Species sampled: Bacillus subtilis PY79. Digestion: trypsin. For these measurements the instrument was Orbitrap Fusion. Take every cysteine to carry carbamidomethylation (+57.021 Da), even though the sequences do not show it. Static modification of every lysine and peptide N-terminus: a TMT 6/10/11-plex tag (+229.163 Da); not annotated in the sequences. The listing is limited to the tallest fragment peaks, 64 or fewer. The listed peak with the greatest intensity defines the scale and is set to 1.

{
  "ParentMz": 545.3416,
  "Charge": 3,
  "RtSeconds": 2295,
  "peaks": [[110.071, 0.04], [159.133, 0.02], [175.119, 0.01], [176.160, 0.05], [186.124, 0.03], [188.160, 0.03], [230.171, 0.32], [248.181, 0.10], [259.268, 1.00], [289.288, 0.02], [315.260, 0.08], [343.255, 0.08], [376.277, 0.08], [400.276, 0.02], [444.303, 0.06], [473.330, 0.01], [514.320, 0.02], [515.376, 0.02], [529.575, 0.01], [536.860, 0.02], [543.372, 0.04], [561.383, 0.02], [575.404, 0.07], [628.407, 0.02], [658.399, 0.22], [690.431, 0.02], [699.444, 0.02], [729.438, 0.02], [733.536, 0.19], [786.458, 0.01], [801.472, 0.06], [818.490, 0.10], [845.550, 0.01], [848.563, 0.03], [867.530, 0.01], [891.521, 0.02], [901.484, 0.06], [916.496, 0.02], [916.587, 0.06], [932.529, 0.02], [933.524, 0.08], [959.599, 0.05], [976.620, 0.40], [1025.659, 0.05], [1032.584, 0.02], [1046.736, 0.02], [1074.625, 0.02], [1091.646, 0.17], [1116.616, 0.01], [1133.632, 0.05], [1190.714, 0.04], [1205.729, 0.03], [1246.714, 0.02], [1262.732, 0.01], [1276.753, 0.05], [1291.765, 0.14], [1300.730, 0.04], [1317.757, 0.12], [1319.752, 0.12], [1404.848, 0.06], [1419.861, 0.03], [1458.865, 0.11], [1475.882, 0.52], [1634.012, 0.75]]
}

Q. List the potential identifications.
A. {"ITVN(+0.98)QDKK": 0.99}

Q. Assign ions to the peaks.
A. {"prec": 1634.012, "y4": 976.620, "intact tag": 230.171, "b4": 658.399, "y2": 733.536, "y5": 1091.646, "y7": 1291.765, "y1": 376.277, "a1": 315.260, "b1": 343.255, "b2": 444.303, "b6": 901.484, "y4-NH3": 959.599, "b3": 543.372, "y6": 1190.714, "y3": 848.563, "y5-NH3": 1074.625, "a3": 515.376, "b5": 786.458}

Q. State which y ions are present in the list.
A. y1, y2, y3, y4, y5, y6 and y7.

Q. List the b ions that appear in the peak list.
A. b1, b2, b3, b4, b5 and b6.

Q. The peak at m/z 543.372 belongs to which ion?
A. Peak at m/z 543.372, assigned b3: the first 3 residues (ITV), charge 1+.